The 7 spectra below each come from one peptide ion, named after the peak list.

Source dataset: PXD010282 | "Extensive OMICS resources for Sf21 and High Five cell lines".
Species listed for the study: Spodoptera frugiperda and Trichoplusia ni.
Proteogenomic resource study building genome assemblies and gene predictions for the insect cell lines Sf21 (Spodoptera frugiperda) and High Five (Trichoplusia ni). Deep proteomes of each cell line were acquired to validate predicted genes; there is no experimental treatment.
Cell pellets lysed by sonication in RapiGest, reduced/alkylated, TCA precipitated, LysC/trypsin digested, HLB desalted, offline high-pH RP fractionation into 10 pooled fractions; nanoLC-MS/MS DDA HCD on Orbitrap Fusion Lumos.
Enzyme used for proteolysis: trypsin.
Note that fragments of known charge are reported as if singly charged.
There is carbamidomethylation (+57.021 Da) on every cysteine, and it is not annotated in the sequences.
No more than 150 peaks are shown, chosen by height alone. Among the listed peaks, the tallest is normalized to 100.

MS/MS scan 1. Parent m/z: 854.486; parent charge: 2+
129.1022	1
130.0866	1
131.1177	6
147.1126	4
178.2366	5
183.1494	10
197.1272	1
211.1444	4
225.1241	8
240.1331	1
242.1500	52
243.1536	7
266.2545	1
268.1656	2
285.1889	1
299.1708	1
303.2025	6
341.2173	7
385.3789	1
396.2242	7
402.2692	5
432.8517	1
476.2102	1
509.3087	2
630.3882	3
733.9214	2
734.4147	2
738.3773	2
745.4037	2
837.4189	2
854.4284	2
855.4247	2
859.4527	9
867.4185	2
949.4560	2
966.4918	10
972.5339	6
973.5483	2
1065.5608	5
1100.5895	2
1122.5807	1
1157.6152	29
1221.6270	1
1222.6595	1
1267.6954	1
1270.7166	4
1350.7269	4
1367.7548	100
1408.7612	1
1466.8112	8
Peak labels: 147.1126 [y1 +K]; 303.2025 [y3 +GV]; 402.2692 [y4 +V]; 630.3882 [y6 +EV]; 745.4037 [y7 +D]; 859.4527 [y8 +N]; 972.5339 [y9 +L]; 1100.5895 [y10 +Q]; 1157.6152 [y11 +G]; 1270.7166 [y12 +L]; 1367.7548 [y13 +P]; 1466.8112 [y14 +V]; 733.9214 [y14^2+]; 242.1500 [b2 +IQ]; 341.2173 [b3 +V]; 129.1022 [y1-H2O]; 130.0866 [y1-NH3]; 1350.7269 [y13-NH3]; 225.1241 [b2-NH3]; 183.1494 [int(PL-CO)]; 197.1272 [int(VP)]; 211.1444 [int(PL)]; 268.1656 [int(PLG)]; 299.1708 [int(LGQ)]; 396.2242 [int(PLGQ)]; 509.3087 [int(PLGQL)]; 243.1536 [b2 iso1]
Suggested sequence: IQVPLGQLNDEVVGVK
P(correct): 0.99
Competing matches: none in contention
Formula: C76H130N20O24; Theoretical neutral mass: 1706.9567 Da; Matched intensity: 84%; Protein: Conserved oligomeric Golgi complex subunit 2 (LOC113498660, A0A7E5W2Q7)

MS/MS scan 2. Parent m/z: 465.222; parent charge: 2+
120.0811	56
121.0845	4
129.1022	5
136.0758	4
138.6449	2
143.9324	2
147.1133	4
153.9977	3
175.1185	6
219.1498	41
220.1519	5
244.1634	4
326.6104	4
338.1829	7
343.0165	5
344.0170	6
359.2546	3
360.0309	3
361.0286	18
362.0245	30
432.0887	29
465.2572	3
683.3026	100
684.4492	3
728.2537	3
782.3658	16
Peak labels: 175.1185 [y1 +R]; 338.1829 [y2 +Y]; 683.3026 [y5 +SEE]; 782.3658 [y6 +V]; 219.1498 [a2]; 120.0811 [imm F]; 136.0758 [imm Y]; 121.0845 [imm F iso1]; 220.1519 [a2 iso1]
Suggested sequence: FVSEEYR
P(correct): 0.90
Competing matches: none in contention
Formula: C42H60N10O14; Theoretical neutral mass: 928.4290 Da; Matched intensity: 65%

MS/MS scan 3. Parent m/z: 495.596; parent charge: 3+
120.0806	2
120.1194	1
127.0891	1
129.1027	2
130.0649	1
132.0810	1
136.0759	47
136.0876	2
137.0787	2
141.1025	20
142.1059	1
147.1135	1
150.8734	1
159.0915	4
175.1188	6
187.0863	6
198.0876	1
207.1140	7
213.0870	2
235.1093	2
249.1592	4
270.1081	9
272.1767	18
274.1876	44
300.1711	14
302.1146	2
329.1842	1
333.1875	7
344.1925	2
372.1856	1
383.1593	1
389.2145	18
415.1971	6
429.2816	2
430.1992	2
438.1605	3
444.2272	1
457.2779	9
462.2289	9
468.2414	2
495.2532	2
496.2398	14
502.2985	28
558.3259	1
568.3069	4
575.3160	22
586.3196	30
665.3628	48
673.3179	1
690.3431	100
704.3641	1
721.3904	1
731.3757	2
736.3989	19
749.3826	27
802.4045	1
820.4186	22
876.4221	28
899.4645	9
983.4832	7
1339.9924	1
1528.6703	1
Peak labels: 175.1188 [y1 +R]; 274.1876 [y2 +V]; 389.2145 [y3 +D]; 502.2985 [y4 +I]; 665.3628 [y5 +Y]; 333.1875 [y5^2+]; 736.3989 [y6 +A]; 899.4645 [y7 +Y]; 344.1925 [b4]; 457.2779 [b5 +L]; 586.3196 [b6 +E]; 749.3826 [b7 +Y]; 820.4186 [b8 +A]; 983.4832 [b9 +Y]; 372.1856 [y3-NH3]; 568.3069 [b6-H2O]; 731.3757 [b7-H2O]; 802.4045 [b8-H2O]; 429.2816 [a5]; 558.3259 [a6]; 721.3904 [a7]; 207.1140 [int(YA-CO)]; 235.1093 [int(YA)]; 329.1842 [int(GSAL)]; 136.0759 [imm Y]; 137.0787 [imm Y iso1]
Suggested sequence: KGSALEYAYIDVR
P(correct): 0.99
Competing matches: none in contention
Formula: C67H105N17O21; Theoretical neutral mass: 1483.7671 Da; Matched intensity: 55%

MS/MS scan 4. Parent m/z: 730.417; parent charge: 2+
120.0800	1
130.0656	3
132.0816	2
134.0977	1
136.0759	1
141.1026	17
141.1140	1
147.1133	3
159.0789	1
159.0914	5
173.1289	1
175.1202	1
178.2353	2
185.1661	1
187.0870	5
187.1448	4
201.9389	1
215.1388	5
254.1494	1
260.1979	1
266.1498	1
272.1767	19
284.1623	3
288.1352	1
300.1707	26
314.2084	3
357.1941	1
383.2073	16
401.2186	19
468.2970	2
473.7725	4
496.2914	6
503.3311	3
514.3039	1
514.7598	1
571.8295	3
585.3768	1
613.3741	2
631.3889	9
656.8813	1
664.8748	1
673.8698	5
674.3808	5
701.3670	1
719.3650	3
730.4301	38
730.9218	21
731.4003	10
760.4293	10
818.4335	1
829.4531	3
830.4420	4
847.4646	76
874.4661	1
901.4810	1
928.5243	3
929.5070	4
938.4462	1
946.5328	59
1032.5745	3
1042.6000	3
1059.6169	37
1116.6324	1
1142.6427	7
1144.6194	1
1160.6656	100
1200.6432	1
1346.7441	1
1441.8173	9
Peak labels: 147.1133 [y1 +K]; 260.1979 [y2 +L]; 503.3311 [y4 +SR]; 631.3889 [y5 +Q]; 760.4293 [y6 +E]; 847.4646 [y7 +S]; 946.5328 [y8 +V]; 473.7725 [y8^2+]; 1059.6169 [y9 +L]; 1160.6656 [y10 +T]; 1346.7441 [y11 +W]; 673.8698 [y11^2+]; 300.1707 [b2 +LW]; 401.2186 [b3 +T]; 514.3039 [b4 +L]; 613.3741 [b5 +V]; 829.4531 [b7 +SE]; 1200.6432 [b10 +QSR]; 830.4420 [y7-NH3]; 928.5243 [y8-H2O]; 929.5070 [y8-NH3]; 1042.6000 [y9-NH3]; 571.8295 [y10-H2O^2+]; 664.8748 [y11-H2O^2+]; 383.2073 [b3-H2O]; 496.2914 [b4-H2O]; 272.1767 [a2]; 585.3768 [a5]; 187.1448 [int(TL-CO)]; 215.1388 [int(TL)]; 288.1352 [int(WT)]; 314.2084 [int(TLV)]; 159.0914 [imm W]
Suggested sequence: LWTLVSEQSRLK
P(correct): 0.99
Competing matches: none in contention
Formula: C66H110N18O19; Theoretical neutral mass: 1458.8195 Da; Matched intensity: 75%; Protein: Large ribosomal subunit protein uL15 (LOC113508582, A0A7E5X521)

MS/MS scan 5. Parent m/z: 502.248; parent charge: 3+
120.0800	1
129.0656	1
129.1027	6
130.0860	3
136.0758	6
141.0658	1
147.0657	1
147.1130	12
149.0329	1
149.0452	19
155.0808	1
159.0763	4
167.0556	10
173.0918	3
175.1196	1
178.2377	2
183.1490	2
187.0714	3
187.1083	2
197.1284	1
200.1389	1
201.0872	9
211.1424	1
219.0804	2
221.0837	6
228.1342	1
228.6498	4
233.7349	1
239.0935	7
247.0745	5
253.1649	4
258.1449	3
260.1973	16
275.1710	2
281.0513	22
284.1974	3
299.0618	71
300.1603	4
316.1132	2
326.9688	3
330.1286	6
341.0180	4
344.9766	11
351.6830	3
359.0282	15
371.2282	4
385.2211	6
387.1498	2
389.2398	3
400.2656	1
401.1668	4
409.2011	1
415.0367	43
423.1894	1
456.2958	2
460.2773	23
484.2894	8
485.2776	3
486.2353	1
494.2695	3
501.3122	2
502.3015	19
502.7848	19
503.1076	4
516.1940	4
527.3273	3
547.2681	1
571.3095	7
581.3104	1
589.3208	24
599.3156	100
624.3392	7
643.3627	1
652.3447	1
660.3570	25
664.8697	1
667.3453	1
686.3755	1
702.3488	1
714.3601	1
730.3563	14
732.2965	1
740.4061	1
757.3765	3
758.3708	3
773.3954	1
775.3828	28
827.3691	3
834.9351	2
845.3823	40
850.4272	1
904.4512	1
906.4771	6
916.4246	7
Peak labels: 147.1130 [y1 +K]; 260.1973 [y2 +I]; 389.2398 [y3 +E]; 460.2773 [y4 +A]; 589.3208 [y5 +E]; 660.3570 [y6 +A]; 775.3828 [y7 +D]; 385.2211 [b3 +IRD]; 484.2894 [b4 +V]; 599.3156 [b5 +D]; 300.1603 [b5^2+]; 730.3563 [b6 +M]; 845.3823 [b7 +D]; 916.4246 [b8 +A]; 129.1027 [y1-H2O]; 130.0860 [y1-NH3]; 371.2282 [y3-H2O]; 571.3095 [y5-H2O]; 757.3765 [y7-H2O]; 253.1649 [b2-NH3]; 581.3104 [b5-H2O]; 827.3691 [b7-H2O]; 456.2958 [a4]; 159.0763 [int(DA-CO)]; 173.0918 [int(AE-CO)]; 187.0714 [int(DA)]; 201.0872 [int(AE)]; 219.0804 [int(DM-CO)]; 247.0745 [int(DM)]; 316.1132 [int(DAE)]; 330.1286 [int(DVD)]; 387.1498 [int(DAEA)]; 401.1668 [int(AEAE)]; 486.2353 [int(RDVD)]
Suggested sequence: IRDVDMDAEAEIK
P(correct): 0.99
Competing matches: none in contention
Formula: C62H105N17O24S; Theoretical neutral mass: 1503.7239 Da; Matched intensity: 53%; Protein: NOC3-like protein (LOC113501745, A0A7E5WDL3)

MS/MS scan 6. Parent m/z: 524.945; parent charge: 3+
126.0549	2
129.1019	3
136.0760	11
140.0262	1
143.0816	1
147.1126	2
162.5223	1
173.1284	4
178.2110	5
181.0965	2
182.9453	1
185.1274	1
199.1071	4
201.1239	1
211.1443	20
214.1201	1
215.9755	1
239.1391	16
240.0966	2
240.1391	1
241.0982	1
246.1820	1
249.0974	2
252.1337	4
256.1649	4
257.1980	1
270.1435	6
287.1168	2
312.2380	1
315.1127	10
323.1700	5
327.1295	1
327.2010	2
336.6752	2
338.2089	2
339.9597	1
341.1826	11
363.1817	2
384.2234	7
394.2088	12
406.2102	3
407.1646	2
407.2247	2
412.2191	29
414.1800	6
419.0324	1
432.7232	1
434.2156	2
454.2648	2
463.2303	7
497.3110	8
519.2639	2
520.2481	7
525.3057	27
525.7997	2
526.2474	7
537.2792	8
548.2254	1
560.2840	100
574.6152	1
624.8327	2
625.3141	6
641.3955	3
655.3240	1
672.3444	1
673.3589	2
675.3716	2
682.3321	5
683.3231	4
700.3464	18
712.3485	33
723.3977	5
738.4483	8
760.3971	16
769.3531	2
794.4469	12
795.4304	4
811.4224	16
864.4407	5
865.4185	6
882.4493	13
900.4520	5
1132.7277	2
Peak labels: 147.1126 [y1 +K]; 246.1820 [y2 +V]; 406.2102 [y3 +C]; 463.2303 [y4 +G]; 560.2840 [y5 +P]; 673.3589 [y6 +L]; 760.3971 [y7 +S]; 537.2792 [b5]; 700.3464 [b6 +Y]; 900.4520 [b8 +LS]; 129.1019 [y1-H2O]; 249.0974 [b2-NH3]; 407.1646 [b4-NH3]; 520.2481 [b5-NH3]; 682.3321 [b6-H2O]; 683.3231 [b6-NH3]; 882.4493 [b8-H2O]; 655.3240 [b12-H2O^2+]; 672.3444 [a6]; 519.2639 [precursor-NH3^3+]; 173.1284 [int(LS-CO)]; 201.1239 [int(LS)]; 211.1443 [int(LP)]; 315.1127 [int(PGC)]; 414.1800 [int(PGCV)]; 136.0760 [imm Y]
Suggested sequence: QHTGLYLSLPGCVK
P(correct): 0.99
Competing matches: none in contention
Formula: C70H113N19O20S; Theoretical neutral mass: 1571.8130 Da; Matched intensity: 46%; Protein: Endoplasmic reticulum resident protein 29 (LOC113493769, A0A7E5VHB1)

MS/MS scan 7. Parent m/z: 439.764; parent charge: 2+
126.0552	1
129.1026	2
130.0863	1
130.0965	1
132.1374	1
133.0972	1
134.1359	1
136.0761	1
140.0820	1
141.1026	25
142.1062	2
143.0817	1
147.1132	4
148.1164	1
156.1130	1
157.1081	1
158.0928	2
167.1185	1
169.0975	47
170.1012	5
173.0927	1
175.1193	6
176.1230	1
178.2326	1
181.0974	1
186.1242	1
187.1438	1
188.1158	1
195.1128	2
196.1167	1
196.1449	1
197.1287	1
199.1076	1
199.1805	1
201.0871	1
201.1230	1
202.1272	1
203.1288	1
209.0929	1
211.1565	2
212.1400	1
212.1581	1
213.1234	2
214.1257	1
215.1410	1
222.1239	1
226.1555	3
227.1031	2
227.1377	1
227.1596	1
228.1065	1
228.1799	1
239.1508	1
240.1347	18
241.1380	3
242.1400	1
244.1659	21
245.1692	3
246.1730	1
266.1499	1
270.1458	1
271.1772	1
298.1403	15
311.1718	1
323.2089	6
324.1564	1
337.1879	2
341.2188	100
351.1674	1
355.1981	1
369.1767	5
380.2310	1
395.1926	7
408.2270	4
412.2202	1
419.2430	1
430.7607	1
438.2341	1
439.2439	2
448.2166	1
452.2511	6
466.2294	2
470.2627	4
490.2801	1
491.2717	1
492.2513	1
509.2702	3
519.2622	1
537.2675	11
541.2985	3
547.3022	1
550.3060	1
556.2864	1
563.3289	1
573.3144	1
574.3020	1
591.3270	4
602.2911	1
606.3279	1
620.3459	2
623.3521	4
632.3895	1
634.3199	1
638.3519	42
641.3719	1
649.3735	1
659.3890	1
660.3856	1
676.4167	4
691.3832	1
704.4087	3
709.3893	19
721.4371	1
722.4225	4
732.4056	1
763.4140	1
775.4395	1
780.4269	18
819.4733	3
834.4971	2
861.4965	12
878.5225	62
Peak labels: 175.1193 [y1 +R]; 623.3521 [y5]; 722.4225 [y6 +V]; 419.2430 [b3 +RVY]; 490.2801 [b4 +A]; 591.3270 [b5 +T]; 704.4087 [b6 +L]; 157.1081 [y1-H2O]; 158.0928 [y1-NH3]; 271.1772 [y2-NH3]; 606.3279 [y5-NH3]; 239.1508 [b2-NH3]; 573.3144 [b5-H2O]; 574.3020 [b5-NH3]; 228.1799 [a2]; 563.3289 [a5]; 676.4167 [a6]; 430.7607 [precursor-H2O^2+]; 878.5225 [precursor]; 136.0761 [imm Y]; 176.1230 [y1 iso1]
Suggested sequence: RVYATLR
P(correct): 0.90
Competing matches: none in contention
Formula: C39H67N13O10; Theoretical neutral mass: 877.5134 Da; Matched intensity: 18%